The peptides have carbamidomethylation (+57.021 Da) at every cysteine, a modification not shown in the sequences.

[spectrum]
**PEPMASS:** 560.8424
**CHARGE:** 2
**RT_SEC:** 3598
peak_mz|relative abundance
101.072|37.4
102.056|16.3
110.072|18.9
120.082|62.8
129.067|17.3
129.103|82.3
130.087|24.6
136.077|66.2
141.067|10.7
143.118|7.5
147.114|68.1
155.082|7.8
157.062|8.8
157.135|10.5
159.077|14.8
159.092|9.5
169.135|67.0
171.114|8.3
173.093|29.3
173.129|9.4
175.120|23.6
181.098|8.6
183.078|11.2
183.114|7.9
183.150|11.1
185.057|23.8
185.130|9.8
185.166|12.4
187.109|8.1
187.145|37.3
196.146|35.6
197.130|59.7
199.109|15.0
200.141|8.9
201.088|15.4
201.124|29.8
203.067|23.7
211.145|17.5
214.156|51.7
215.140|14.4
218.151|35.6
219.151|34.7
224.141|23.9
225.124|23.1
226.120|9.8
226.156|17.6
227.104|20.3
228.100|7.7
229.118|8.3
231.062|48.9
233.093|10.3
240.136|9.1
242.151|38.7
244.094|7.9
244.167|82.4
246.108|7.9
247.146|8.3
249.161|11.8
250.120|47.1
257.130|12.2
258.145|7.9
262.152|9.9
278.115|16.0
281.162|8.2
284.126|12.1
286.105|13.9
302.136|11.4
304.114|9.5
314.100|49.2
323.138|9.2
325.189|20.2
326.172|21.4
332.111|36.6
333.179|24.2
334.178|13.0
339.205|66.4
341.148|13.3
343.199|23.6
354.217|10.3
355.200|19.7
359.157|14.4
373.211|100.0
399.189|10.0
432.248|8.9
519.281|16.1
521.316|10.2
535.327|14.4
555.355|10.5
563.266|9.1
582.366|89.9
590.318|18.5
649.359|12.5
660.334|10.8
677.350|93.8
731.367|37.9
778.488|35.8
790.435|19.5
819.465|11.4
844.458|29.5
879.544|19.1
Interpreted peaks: 147.114 [y1 +K], 244.167 [y2 +P], 582.366 [y5 +PLQ], 778.488 [y7 +PV], 242.151 [b2 +QL], 343.199 [b3 +T], 129.103 [y1-H2O], 130.087 [y1-NH3], 226.156 [y2-H2O], 354.217 [y3-H2O], 355.200 [y3-NH3], 224.141 [b2-H2O], 225.124 [b2-NH3], 325.189 [b3-H2O], 326.172 [b3-NH3], 521.316 [b5-H2O], 101.072 [a1], 214.156 [a2], 339.205 [internal PLQ], 535.327 [internal PVPLQ]
Best match: QLTPVPLQPK, probability 99%
Molecular formula: C52H89N13O14
Monoisotopic mass: 1119.6652 Da
Error: +4.5 ppm
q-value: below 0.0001
Protein: Uncharacterized protein (CAALFM_C104600CA, A0A1D8PDC7)
Neutral mass: 1119.670 Da
Order not fixed by the main ion series: Q1-L2, P4-V5, P6-Q8
Apparently also in the isolation window: DDTISASVDAK [z=2] - 218.151 [y2], 231.062 [b2], 332.111 [b3], 333.179 [y3], 432.248 [y4], 519.281 [y5], 590.318 [y6], 677.350 [y7], 790.435 [y8]

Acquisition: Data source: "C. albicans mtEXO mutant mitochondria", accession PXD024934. The specimen is from Candida albicans. Recorded for this sample: material: isolated mitochondria; extract: FASP trypsin digest. Peptides were generated by digestion with trypsin. Measured on LTQ Orbitrap Elite (HCD).